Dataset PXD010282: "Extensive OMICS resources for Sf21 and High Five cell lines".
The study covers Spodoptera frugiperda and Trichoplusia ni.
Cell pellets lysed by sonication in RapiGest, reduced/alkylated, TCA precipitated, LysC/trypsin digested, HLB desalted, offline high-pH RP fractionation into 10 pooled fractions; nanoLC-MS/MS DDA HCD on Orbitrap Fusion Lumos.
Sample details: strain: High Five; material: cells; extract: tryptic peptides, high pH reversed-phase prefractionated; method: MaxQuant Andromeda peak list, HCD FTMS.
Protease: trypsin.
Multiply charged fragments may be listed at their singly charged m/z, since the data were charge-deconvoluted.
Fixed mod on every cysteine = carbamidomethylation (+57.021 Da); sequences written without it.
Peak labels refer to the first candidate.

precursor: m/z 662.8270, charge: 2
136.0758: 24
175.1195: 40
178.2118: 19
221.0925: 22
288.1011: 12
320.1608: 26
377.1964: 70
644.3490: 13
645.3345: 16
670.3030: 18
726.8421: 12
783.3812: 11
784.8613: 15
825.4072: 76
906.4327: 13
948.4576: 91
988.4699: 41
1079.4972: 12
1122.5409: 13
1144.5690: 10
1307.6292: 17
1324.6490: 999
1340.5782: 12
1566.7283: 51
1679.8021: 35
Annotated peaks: 175.1195 [y(1) +R]; 377.1964 [y(3) +MA]; 221.0925 [b(2) +YG]; 320.1608 [b(3) +V]; 948.4576 [b(8)]; 1079.4972 [b(9) +M]; 825.4072 [y(7)-NH3]; 988.4699 [y(8)-NH3]; 1324.6490 [p]; 136.0758 [imm. Y]
Peptide matches:
- YGVYPRPDMAR	99%
Mods: none | Molecular formula: C59H89N17O16S | Monoisotopic mass: 1323.6394 Da | Precursor mass error: +0.0 ppm | Share of listed intensity explained: 84% | Backbone bonds with an ion: 5 of 10 | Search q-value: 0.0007 | Protein match: Lysosomal Pro-X carboxypeptidase (LOC113501510, A0A7E5WDH8) | Location: 370-380 | Protein's organism: Trichoplusia ni